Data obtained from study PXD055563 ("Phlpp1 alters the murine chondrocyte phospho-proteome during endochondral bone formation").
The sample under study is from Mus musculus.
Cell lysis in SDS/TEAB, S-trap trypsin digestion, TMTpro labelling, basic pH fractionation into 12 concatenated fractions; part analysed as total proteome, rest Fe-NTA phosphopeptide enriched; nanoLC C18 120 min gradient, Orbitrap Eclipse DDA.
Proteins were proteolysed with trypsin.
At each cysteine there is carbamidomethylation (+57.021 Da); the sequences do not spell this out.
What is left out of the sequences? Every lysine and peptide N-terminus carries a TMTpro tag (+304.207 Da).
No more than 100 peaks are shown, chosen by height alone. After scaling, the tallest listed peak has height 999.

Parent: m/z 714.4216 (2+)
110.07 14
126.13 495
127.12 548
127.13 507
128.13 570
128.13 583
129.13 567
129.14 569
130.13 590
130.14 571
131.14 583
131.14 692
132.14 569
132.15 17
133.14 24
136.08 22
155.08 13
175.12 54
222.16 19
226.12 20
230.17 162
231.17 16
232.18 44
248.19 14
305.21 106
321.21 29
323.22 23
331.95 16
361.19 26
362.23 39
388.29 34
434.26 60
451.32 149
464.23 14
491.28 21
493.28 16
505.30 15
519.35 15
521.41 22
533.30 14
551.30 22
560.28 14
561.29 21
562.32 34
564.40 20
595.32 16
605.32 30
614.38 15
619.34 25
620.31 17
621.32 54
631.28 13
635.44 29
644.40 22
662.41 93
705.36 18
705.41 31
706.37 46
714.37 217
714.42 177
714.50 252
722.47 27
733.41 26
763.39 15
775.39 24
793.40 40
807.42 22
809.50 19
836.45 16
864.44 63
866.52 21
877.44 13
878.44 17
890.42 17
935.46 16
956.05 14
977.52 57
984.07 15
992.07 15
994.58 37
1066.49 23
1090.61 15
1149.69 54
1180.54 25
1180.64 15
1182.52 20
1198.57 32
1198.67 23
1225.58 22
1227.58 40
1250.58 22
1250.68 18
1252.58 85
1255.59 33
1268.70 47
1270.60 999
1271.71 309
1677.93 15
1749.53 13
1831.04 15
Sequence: EGAGSSALK (confidence 99%)
Molecular formula: C49[13C]14H108N12[15N]4O20
Calculated mass: 1426.8277 Da
Protein match: Spermatid perinuclear RNA-binding protein (Strbp, Q91WM1)
Location: 348-356
Taxon: Mus musculus
Residues whose order the peaks leave open: none
Explained peaks:
451.32  y1 +K
564.40  y2 +L
635.44  y3 +A
722.47  y4 +S
809.50  y5 +S
866.52  y6 +G
994.58  y8 +GA
434.26  b1 +E
491.28  b2 +G
562.32  b3 +A
619.34  b4 +G
706.37  b5 +S
793.40  b6 +S
864.44  b7 +A
977.52  b8 +L
775.39  b6-H2O
705.41  prec-H2O++
714.42  prec++
305.21  tag ion
126.13  reporter ion
127.12  reporter ion
127.13  reporter ion
128.13  reporter ion
128.13  reporter ion
129.13  reporter ion
129.14  reporter ion
130.13  reporter ion
130.14  reporter ion
131.14  reporter ion
131.14  reporter ion
132.14  reporter ion
132.15  reporter ion
133.14  reporter ion